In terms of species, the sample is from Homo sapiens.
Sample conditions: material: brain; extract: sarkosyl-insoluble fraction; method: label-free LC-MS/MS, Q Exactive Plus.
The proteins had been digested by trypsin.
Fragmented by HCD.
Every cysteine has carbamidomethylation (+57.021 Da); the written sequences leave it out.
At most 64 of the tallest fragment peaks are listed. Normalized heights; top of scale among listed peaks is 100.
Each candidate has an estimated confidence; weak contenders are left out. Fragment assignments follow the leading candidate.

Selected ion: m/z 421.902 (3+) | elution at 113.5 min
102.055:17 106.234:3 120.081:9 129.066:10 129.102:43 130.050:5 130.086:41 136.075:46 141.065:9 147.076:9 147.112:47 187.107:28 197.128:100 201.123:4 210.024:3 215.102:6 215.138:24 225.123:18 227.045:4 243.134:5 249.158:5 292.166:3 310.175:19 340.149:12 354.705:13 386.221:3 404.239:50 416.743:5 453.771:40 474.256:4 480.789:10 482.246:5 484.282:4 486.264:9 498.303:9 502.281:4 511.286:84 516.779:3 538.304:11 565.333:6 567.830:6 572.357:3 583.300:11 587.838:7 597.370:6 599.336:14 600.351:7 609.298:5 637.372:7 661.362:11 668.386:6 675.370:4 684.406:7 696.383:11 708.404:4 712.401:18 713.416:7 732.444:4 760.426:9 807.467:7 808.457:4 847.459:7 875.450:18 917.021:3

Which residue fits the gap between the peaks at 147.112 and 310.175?
The difference is 163.063, which corresponds to tyrosine (Y), residue mass 163.063.

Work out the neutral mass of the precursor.
It comes to 1262.684 Da, via (m/z − 1.00728) × 3.

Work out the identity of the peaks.
102.055: a1
129.102: y1-H2O
130.086: y1-NH3
136.075: Y immonium
147.076: y2-NH3++
147.112: y1
187.107: int DV-CO
215.102: int DV
215.138: a2
225.123: b2-H2O
243.134: b2
292.166: y2-H2O
310.175: y2
340.149: b3-H2O
354.705: y5++
404.239: y6++
453.771: y7++
498.303: int VREI
502.281: y8-H2O++
511.286: y8++
567.830: y9++
684.406: a6
708.404: y5
712.401: b6
807.467: y6

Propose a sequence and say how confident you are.
ELDVVREIYK
Confidence: confident

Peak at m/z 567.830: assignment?
The signal at m/z 567.830 is annotated y9++: the last 9 residues (LDVVREIYK), charge 2+.

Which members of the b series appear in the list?
b2 and b6.